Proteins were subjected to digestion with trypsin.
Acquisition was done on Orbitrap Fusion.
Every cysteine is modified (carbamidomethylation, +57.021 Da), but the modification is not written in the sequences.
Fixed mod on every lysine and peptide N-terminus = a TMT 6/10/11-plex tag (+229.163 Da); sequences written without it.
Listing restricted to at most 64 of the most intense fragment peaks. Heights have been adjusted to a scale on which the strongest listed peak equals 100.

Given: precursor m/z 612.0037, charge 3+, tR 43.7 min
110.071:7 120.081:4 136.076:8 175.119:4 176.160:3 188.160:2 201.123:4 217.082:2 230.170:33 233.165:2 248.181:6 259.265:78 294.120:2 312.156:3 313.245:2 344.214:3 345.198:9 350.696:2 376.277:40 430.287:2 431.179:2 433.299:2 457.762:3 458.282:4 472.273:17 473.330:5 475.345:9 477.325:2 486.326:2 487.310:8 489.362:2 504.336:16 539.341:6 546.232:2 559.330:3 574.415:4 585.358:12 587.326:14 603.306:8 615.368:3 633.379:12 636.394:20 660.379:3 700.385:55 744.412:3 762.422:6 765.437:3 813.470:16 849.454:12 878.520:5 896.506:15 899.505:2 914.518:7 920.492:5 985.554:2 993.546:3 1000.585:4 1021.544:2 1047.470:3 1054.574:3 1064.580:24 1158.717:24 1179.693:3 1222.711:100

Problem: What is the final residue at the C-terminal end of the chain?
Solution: Lysine (K)

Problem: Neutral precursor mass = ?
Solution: (m/z − 1.00728) × 3 = 1832.989 Da.

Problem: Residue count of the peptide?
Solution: It has 12 residues.

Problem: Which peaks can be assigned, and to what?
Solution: 376.277 (y1), 504.336 (y2), 633.379 (y3), 762.422 (y4), 849.454 (y5), 920.492 (y6), 1021.544 (y7), 344.214 (b1), 472.273 (b2), 585.358 (b3), 700.385 (b4), 813.470 (b5), 914.518 (b6), 985.554 (b7), 486.326 (y2-H2O), 487.310 (y2-NH3), 615.368 (y3-H2O), 744.412 (y4-H2O), 896.506 (b6-H2O), 1054.574 (b8-H2O), 230.170 (intact tag)

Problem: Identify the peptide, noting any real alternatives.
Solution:
1. NQIDITASEEQK (confidence 0.99)

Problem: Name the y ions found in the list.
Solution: y1, y2, y3, y4, y5, y6 and y7.

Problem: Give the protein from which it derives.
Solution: Uncharacterized RNA pseudouridine synthase YlyB (ylyB, Q45480), residues 2 to 13.

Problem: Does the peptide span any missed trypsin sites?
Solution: The peptide contains none.

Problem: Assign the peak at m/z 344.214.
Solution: At m/z 344.214: b1, corresponding to the first residue (N), charge 1+.